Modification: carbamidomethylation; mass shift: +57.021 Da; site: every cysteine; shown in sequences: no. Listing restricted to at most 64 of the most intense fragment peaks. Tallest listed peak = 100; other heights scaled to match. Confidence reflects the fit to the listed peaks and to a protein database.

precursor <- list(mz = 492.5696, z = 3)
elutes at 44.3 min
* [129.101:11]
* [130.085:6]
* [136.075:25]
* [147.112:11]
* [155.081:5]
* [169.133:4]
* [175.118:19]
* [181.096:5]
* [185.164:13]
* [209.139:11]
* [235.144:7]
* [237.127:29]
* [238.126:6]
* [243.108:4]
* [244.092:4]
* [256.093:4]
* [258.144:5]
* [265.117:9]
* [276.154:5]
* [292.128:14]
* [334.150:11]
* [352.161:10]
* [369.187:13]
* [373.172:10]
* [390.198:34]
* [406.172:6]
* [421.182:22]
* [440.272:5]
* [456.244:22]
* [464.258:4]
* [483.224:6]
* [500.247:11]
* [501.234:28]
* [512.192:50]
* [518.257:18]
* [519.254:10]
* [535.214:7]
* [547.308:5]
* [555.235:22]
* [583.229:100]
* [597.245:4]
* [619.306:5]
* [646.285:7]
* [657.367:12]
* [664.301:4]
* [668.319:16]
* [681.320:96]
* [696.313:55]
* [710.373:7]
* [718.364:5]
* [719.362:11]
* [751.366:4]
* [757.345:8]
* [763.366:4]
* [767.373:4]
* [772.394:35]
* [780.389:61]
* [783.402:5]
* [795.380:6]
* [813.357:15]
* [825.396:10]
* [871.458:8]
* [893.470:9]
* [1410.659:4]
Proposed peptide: HVDCALVYQNEK 99%
Chemical formula: C63H98N18O21S
Monoisotopic mass: 1474.6875 Da
Backbone bonds with an ion: 9 of 11
Protein match: NADP-dependent oxidoreductase domain-containing protein (g.15371, A0A1B6GJ45)
Measured neutral mass: 1474.687 Da
Order not shown by the fragments: H1-D3
Matched peaks:
* [129.101:11] y1-H2O
* [130.085:6] y1-NH3
* [136.075:25] immonium Y
* [147.112:11] y1
* [155.081:5] none
* [169.133:4] none
* [175.118:19] none
* [181.096:5] none
* [185.164:13] none
* [209.139:11] a2
* [235.144:7] none
* [237.127:29] none
* [238.126:6] none
* [243.108:4] internal QN
* [244.092:4] internal NE
* [256.093:4] none
* [258.144:5] y2-H2O
* [265.117:9] none
* [276.154:5] y2
* [292.128:14] internal YQ
* [334.150:11] b3-H2O
* [352.161:10] b3
* [369.187:13] none
* [373.172:10] y3-NH3
* [390.198:34] y3
* [406.172:6] internal YQN
* [421.182:22] none
* [440.272:5] none
* [456.244:22] none
* [464.258:4] none
* [483.224:6] none
* [500.247:11] y4-H2O
* [501.234:28] y4-NH3
* [512.192:50] b4
* [518.257:18] y4
* [519.254:10] none
* [535.214:7] internal YQNE
* [547.308:5] none
* [555.235:22] a5
* [583.229:100] b5
* [597.245:4] none
* [619.306:5] none
* [646.285:7] none
* [657.367:12] none
* [664.301:4] none
* [668.319:16] a6
* [681.320:96] y5
* [696.313:55] b6
* [710.373:7] none
* [718.364:5] none
* [719.362:11] none
* [751.366:4] none
* [757.345:8] none
* [763.366:4] y6-NH3
* [767.373:4] none
* [772.394:35] none
* [780.389:61] y6
* [783.402:5] none
* [795.380:6] b7
* [813.357:15] none
* [825.396:10] none
* [871.458:8] none
* [893.470:9] y7
* [1410.659:4] none

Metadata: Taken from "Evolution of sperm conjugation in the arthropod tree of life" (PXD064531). The study traces how sperm conjugation evolved across arthropods and uses comparative proteomics of spermatostyles (sperm conjugate structures) from true bugs to test for molecular convergence with beetles. Spermatostyles pooled from several males were prepared in two replicate samples per species, each split into four gel slices. Conditions of this sample: organism: Cuerna striata; material: spermatostyles (pooled from several males); extract: SDS-PAGE gel slice, in-gel tryptic digest; fraction: gel slice 2. The protease here was trypsin. Source instrument: Orbitrap Fusion Lumos.